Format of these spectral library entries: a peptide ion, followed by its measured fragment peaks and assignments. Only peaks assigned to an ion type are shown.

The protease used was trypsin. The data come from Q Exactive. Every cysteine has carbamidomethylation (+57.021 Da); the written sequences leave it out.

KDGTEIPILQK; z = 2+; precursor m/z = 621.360
• 86.095; 48 L/I immonium
• 101.071; 15 Q immonium
• 101.108; 7 a1
• 102.056; 7 E immonium
• 129.103; 100 y1-H2O
• 130.087; 31 y1-NH3
• 147.113; 50 y1
• 183.149; 10 int(IP-CO)
• 211.144; 15 int(IP)
• 242.150; 13 int(LQ)
• 244.129; 11 b2
• 257.161; 25 y2-H2O
• 258.145; 38 y2-NH3
• 275.171; 17 y2
• 324.228; 8 int(IPI)
• 371.194; 7 b7 2+
• 388.256; 32 y3
• 403.146; 9 int(DGTE)
• 452.288; 11 int(PILQ)
• 531.243; 8 b5
• 581.369; 7 y5-NH3
• 598.393; 84 y5
• 616.331; 17 a6
• 626.317; 12 b6-H2O
• 644.325; 65 b6
• 711.477; 8 y6
• 741.380; 7 b7
• 826.468; 10 a8
• 854.463; 50 b8
• 939.553; 7 a9
• 967.547; 29 b9
• 998.588; 20 y9
• 1095.601; 7 b10
• 1113.614; 20 y10
• 1241.718; 33 precursor
Certainty: 0.99

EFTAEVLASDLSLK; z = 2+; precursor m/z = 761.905
• 120.079; 14 F immonium
• 129.103; 7 y1-H2O
• 130.086; 5 y1-NH3
• 145.097; 8 int(TA-CO)
• 147.113; 12 y1
• 173.092; 14 int(TA)
• 183.113; 3 int(LS-H2O)
• 185.129; 3 int(LA)
• 185.165; 14 int(VL-CO)
• 201.087; 13 int(AE)
• 201.124; 4 int(LS)
• 213.160; 13 int(VL)
• 229.119; 5 int(EV)
• 249.124; 45 a2
• 259.108; 16 b2-H2O
• 260.197; 7 y2
• 277.119; 16 b2
• 284.125; 4 int(TAE-H2O)
• 284.197; 4 int(VLA)
• 300.156; 8 int(AEV)
• 302.135; 15 int(TAE)
• 316.151; 4 int(SDL)
• 342.202; 3 int(EVL)
• 347.230; 25 y3
• 360.156; 36 b3-H2O
• 378.166; 7 b3
• 387.189; 4 int(LASD)
• 401.204; 5 int(TAEV)
• 431.195; 19 b4-H2O
• 449.205; 4 b4
• 460.313; 26 y4
• 560.236; 15 b5-H2O
• 575.341; 11 y5
• 578.251; 5 b5
• 659.306; 8 b6-H2O
• 662.373; 37 y6
• 715.397; 5 y7-H2O
• 733.410; 71 y7
• 828.480; 5 y8-H2O
• 846.494; 100 y8
• 945.565; 62 y9
• 1056.590; 9 y10-H2O
• 1074.607; 46 y10
• 1145.644; 22 y11
• 1246.684; 12 y12
Certainty: 0.99

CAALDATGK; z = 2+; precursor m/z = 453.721
• 74.061; 12 T immonium
• 84.081; 32 K-NH3 immonium
• 86.097; 100 L/I immonium
• 88.040; 5 D immonium
• 129.103; 54 y1-H2O
• 130.086; 9 y1-NH3
• 133.043; 12 a1
• 147.113; 12 y1
• 180.102; 11 y4-NH3 2+
• 204.080; 22 a2
• 204.134; 8 y2
• 232.075; 7 b2
• 303.113; 7 b3
• 305.182; 6 y3
• 376.220; 7 y4
• 491.247; 7 y5
• 604.328; 4 y6
• 675.368; 16 y7
Certainty: 0.99

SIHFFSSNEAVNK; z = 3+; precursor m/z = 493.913
• 102.054; 22 E immonium
• 110.072; 58 H immonium
• 120.081; 91 F immonium
• 129.102; 57 y1-H2O
• 130.086; 15 y1-NH3
• 147.113; 27 y1
• 173.129; 26 a2
• 201.088; 8 int(EA)
• 214.119; 8 int(VN)
• 226.083; 4 int(NE-H2O)
• 243.146; 8 y2-H2O
• 244.093; 12 int(NE)
• 244.129; 28 y2-NH3
• 251.151; 9 int(IH)
• 257.140; 17 int(HF-CO)
• 261.156; 100 y2
• 285.135; 37 int(HF)
• 315.130; 9 int(NEA)
• 320.172; 34 b3-H2O
• 338.182; 92 b3
• 343.198; 5 y3-NH3
• 360.224; 51 y3
• 431.261; 67 y4
• 432.205; 12 int(HFF)
• 457.257; 14 a4
• 485.251; 70 b4
• 542.295; 14 y5-H2O
• 560.304; 24 y5
• 604.327; 61 a5
• 614.308; 5 b5-H2O
• 632.320; 34 b5
• 657.323; 16 y6-NH3
• 674.347; 15 y6
• 701.341; 17 b6-H2O
• 719.352; 16 b6
• 744.354; 12 y7-NH3
• 788.374; 11 b7-H2O
Certainty: 0.99

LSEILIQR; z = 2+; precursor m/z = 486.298
• 84.045; 3 E-H2O immonium
• 86.097; 100 L/I immonium
• 102.055; 8 E immonium
• 112.087; 1 R-NH3 immonium
• 158.093; 2 y1-NH3
• 173.129; 11 a2
• 175.119; 14 y1
• 183.113; 9 b2-H2O
• 189.087; 3 int(SE-CO)
• 199.071; 3 int(SE-H2O)
• 201.123; 9 b2
• 215.139; 2 int(EI-CO)
• 217.082; 5 int(SE)
• 243.135; 2 int(EI)
• 312.155; 12 b3-H2O
• 330.166; 5 b3
• 529.346; 47 y4
• 642.430; 38 y5
• 753.459; 4 y6-H2O
• 771.473; 33 y6
• 840.492; 4 y7-H2O
• 858.505; 57 y7
Certainty: 0.99